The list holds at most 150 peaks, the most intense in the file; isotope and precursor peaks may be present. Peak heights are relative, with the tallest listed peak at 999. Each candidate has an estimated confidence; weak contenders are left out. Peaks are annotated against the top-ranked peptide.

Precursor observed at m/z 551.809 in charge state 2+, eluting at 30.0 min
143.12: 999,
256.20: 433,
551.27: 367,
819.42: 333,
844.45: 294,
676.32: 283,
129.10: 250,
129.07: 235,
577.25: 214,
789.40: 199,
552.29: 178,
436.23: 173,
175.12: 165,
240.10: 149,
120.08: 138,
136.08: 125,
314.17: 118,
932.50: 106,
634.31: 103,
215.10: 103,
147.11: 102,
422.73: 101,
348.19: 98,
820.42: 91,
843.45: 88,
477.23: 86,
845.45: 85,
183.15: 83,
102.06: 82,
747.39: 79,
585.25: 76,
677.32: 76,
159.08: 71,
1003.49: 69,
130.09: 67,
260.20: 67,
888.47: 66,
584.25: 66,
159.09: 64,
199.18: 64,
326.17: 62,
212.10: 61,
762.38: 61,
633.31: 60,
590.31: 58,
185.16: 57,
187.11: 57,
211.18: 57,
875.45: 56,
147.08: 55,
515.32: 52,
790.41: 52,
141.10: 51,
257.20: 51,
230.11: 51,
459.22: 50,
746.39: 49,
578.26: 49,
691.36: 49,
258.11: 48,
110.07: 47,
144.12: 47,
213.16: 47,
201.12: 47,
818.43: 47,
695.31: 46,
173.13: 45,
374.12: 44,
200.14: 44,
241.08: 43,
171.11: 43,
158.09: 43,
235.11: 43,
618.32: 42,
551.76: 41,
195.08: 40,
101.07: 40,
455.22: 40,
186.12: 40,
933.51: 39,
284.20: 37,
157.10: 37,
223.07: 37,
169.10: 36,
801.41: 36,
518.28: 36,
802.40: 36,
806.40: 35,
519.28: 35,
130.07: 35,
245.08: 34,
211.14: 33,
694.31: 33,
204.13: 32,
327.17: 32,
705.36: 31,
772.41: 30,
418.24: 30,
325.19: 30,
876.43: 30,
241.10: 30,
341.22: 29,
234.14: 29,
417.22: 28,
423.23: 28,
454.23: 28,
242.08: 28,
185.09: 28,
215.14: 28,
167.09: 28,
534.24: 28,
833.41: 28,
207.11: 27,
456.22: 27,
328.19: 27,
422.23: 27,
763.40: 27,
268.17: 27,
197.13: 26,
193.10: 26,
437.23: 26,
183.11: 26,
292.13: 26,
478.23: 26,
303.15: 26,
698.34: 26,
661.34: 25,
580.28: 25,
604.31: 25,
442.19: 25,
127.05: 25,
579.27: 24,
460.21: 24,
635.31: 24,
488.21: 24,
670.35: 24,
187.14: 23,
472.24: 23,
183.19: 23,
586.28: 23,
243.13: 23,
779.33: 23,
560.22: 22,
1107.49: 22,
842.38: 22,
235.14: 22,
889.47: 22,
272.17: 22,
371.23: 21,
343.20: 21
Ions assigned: 102.06 -> immonium E, 129.10 -> y1-H2O+, 130.09 -> y1-NH3+, 143.12 -> a1+, 144.12 -> a1+ isotope, 147.11 -> y1+, 171.11 -> b1+, 212.10 -> GAT-H2O internal, 230.11 -> GAT internal, 234.14 -> y2+, 256.20 -> a2+, 257.20 -> a2+ isotope, 284.20 -> b2+, 341.22 -> b3+, 343.20 -> LGAT internal, 348.19 -> y3+, 459.22 -> y4-H2O+, 477.23 -> y4+, 478.23 -> y4+ isotope, 590.31 -> y5+, 691.36 -> y6+, 801.41 -> y8-H2O+, 819.42 -> y8+, 820.42 -> y8+ isotope, 932.50 -> y9+, 933.51 -> y9+ isotope
Potential peptides:
#1 [Carbamidomethyl]-ILGATIENSK, 90%
Molecular formula: C47H83N13O17 | Explained intensity: 31% | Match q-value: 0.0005 | Protein: Keratin, type I cytoskeletal 19 (A0A3Q2L5E0) | Precursor neutral mass: 1101.603 Da | Stretches of unproven order: none

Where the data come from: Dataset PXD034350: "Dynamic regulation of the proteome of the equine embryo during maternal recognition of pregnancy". Source species: Equus caballus. Sample conditions: material: embryo (conceptus). Proteolytic enzyme: trypsin. Instrument: Q Exactive HF (fragmentation by HCD).